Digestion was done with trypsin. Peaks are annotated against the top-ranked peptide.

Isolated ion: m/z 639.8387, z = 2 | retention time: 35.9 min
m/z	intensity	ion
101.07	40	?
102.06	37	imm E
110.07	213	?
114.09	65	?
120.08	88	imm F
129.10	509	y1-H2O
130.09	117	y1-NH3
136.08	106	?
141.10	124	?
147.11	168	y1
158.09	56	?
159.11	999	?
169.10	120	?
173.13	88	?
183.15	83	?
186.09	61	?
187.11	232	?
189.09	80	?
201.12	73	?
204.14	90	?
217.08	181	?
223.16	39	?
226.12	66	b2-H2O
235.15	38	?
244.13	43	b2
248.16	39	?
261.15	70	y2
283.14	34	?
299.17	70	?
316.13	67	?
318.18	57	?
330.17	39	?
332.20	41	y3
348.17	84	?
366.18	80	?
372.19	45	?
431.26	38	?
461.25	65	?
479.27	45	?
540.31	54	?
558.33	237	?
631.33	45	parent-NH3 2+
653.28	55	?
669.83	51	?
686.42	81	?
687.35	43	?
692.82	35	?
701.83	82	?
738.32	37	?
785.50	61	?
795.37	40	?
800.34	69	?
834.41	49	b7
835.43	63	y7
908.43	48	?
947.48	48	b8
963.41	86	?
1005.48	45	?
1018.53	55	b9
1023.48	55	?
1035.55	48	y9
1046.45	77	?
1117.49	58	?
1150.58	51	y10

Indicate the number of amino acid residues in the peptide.
Peptide length = 11 residues.

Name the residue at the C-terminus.
K (lysine).

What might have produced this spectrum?
KDSINEFLANK
Reliability: 99%
Runners-up: none

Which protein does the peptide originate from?
Altered inheritance of mitochondria protein 41, mitochondrial (AIM41, Q12032), residues 87 to 97.

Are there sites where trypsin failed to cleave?
After K1; 1 in total.

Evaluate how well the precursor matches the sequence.
Taking 639.8381 as the calculated m/z, the error equals +1.0 ppm.